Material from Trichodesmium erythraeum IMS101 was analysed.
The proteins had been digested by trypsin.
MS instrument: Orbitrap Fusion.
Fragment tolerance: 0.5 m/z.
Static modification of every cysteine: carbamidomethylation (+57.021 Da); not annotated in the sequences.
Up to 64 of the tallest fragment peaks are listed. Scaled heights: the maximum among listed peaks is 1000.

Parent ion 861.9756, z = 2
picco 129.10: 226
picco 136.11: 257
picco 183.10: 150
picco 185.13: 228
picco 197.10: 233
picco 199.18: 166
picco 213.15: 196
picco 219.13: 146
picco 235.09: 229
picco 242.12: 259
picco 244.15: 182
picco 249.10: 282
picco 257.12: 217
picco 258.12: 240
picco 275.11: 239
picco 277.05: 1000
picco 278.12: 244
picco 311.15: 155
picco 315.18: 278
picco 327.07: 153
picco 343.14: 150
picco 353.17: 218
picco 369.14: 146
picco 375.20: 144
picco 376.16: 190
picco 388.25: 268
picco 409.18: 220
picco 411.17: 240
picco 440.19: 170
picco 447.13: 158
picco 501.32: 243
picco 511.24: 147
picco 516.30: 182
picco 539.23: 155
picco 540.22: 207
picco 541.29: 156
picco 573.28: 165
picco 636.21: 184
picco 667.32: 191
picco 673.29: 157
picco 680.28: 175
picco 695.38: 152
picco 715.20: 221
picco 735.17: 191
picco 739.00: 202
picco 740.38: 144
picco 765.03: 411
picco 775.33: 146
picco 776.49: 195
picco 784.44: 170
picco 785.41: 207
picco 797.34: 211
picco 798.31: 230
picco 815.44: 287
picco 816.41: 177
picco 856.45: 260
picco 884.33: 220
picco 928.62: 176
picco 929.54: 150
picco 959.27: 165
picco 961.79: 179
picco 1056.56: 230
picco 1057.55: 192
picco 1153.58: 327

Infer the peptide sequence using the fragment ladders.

The precursor at m/z 861.9756 with charge 2+ has a neutral mass of 1721.937 Da.

With water plus a proton (19.018) as the starting point, the y ladder from the C-terminus reads:
y2 275.11: +256.09 = perhaps K/Q + K/Q
y3 388.25: +113.14 = L/I
y4 501.32: +113.07 = L/I
y? 815.44: +314.12 = a gap, perhaps K/Q + W
y? 928.62: +113.18 = L/I
y? 1056.56: +127.94 = K/Q
Interval from the last y ion to the full peptide (MH+): 666.38 = residues not identified by this step

With a proton (1.007) as the starting point, the b ladder from the N-terminus reads:
b2 277.05: +276.04 = a gap, perhaps E + F, or E + M(+15.99), or L/I + Y
b3 376.16: +99.11 = V
b4 539.23: +163.07 = Y
b5 667.32: +128.09 = K/Q

The steps fix (276.04 Da)VY(K/Q)(K/Q)L(314.12 Da)LL(256.09 Da), where a mass stands for residues that they leave open. Read L as L or I.

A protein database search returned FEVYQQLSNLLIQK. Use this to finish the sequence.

276.04: FE, 276.111 by calculation
314.12: SNL, 314.159 by calculation
256.09: QK, 256.154 by calculation
Whole peptide: calculated 1721.935 Da, measured 1721.937.

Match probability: 0.99
Assigned peaks: [(277.05, "b2"), (815.44, "y7"), (249.10, "a2"), (388.25, "y3"), (136.11, "immonium Y"), (501.32, "y4"), (258.12, "y2-NH3"), (275.11, "y2"), (1056.56, "y9"), (129.10, "y1-H2O"), (257.12, "y2-H2O"), (1057.55, "y9 isotope"), (667.32, "b5"), (376.16, "b3"), (816.41, "y7 isotope"), (928.62, "y8"), (539.23, "b4"), (511.24, "a4")]